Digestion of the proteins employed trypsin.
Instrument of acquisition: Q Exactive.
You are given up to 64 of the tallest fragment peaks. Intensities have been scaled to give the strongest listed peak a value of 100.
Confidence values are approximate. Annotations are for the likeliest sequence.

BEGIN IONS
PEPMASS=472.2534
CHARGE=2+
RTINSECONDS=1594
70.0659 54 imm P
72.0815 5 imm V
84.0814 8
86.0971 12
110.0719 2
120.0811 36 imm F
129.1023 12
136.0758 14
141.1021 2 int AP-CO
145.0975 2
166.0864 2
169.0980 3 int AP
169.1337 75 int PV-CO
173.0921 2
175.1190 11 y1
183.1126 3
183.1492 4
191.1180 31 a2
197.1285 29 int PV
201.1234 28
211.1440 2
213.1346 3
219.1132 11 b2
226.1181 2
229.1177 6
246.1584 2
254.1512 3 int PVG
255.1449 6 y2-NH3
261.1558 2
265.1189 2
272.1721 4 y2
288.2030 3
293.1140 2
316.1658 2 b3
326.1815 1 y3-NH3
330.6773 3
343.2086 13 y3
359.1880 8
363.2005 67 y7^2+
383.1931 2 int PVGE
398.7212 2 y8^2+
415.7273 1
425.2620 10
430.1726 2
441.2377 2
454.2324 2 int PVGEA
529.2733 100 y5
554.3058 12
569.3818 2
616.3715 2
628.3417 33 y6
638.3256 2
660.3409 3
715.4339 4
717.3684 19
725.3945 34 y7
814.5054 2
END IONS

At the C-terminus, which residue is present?
Arginine, i.e. R.

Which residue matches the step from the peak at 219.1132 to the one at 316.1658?
Delta = 97.0526; match: proline (P) (residue mass 97.0528).

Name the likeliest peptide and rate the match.
FAPVGEAPR, probability 99%